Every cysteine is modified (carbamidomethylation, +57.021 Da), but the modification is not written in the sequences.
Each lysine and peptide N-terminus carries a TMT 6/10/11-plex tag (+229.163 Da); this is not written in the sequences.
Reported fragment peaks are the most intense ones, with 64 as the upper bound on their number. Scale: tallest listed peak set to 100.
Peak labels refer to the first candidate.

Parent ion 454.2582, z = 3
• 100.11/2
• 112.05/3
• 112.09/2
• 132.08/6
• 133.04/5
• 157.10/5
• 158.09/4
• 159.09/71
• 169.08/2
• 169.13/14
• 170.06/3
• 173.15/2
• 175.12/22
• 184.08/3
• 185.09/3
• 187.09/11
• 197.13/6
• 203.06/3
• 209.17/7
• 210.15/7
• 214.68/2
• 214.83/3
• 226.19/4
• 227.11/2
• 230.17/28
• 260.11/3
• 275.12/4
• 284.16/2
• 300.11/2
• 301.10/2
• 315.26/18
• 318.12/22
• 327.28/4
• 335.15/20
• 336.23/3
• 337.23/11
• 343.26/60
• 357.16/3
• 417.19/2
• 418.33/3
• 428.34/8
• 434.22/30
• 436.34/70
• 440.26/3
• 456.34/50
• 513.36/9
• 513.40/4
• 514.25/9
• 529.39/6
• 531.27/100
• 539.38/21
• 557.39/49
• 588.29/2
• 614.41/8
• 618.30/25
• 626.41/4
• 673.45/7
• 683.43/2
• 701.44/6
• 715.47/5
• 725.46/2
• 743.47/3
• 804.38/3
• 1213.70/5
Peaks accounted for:
- 175.12: y1
- 335.15: y2
- 434.22: y3
- 531.27: y4
- 618.30: y5
- 804.38: y6
- 343.26: b1
- 456.34: b2
- 557.39: b3
- 743.47: b4
- 158.09: y1-NH3
- 318.12: y2-NH3
- 417.19: y3-NH3
- 514.25: y4-NH3
- 539.38: b3-H2O
- 725.46: b4-H2O
- 315.26: a1
- 428.34: a2
- 529.39: a3
- 715.47: a4
- 157.10: SP-CO internal
- 169.13: PV-CO internal
- 185.09: SP internal
- 197.13: PV internal
- 260.11: VC internal
- 284.16: SPV internal
- 357.16: PVC internal
- 112.09: Imm-R-NH3
- 133.04: Imm-C(cam)
- 159.09: Imm-W
- 230.17: whole tag
Leading candidate: LITWSPVCR (confidence 0.99)
Mods: only the fixed ones; Molecular formula: C59[13C]4H102N15[15N]O15S; Calculated monoisotopic mass: 1359.7536 Da; Mass error: -0.6 ppm; Share of listed intensity explained: 74%; Bonds covered: 8 of 8; From protein: Glutathione peroxidase 1 (GPX1, P07203); Residues: 149-157; Protein's organism: Homo sapiens; Measured neutral mass: 1359.753 Da; Stretches of unproven order: none

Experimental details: The sample analysed here came from Homo sapiens. Conditions of this sample: strain: iPSC line with NKX2-1 GFP and SFTPC tdTomato reporters; material: iPSC-derived alveolar epithelial type 2 cells; genotype: doxycycline-inducible KRAS G12D in AAVS1; extract: whole proteome; tmt mix: doxycycline vs vehicle. Protein cleavage by trypsin. Data were collected on Q Exactive HF-X. The software merged each recognised isotope cluster into one peak at charge 1.